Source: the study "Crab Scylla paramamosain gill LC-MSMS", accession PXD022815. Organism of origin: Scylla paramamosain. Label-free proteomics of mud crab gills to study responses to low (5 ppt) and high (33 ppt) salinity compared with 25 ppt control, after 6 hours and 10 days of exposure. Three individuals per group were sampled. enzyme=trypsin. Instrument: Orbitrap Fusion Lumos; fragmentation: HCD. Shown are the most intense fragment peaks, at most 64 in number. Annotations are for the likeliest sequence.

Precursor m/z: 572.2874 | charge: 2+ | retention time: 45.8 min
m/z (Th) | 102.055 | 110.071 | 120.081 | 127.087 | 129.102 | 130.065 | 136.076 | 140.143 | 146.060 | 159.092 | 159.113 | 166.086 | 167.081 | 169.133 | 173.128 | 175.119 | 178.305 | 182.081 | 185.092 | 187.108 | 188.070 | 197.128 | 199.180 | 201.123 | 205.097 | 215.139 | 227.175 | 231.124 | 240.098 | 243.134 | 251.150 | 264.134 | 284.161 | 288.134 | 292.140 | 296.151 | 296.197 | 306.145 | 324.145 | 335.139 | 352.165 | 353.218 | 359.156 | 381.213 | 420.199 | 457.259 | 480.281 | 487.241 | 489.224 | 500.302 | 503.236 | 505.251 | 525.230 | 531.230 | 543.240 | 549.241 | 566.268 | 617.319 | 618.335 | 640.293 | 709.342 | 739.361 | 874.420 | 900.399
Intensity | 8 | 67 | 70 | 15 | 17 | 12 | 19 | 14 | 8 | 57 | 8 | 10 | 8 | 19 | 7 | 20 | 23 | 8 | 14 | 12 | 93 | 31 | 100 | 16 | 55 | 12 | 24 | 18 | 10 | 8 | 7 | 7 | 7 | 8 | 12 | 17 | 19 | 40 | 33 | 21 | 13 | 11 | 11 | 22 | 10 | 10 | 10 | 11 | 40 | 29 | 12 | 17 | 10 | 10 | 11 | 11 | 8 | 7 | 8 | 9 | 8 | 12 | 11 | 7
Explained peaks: imm. W (159.092), a(2) (159.113), b(2) (187.108), y(1) (205.097), y(2)-18 (288.134), y(2) (306.145), b(4) (359.156), b(6)-18 (525.230), b(6) (543.240), b(7) (640.293), b(8) (739.361)
Assignment: VSGDPSPVVTW [confident]
PTMs: none
Molecular formula: C52H78N12O17
Share of listed intensity explained: 19%
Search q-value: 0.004
Protein match: Basement membrane-specific heparan sulfate proteoglycan core protein (O3P69_003490, A0AAW0UMJ9)
Taxon: Scylla paramamosain
Measured neutral mass: 1142.560 Da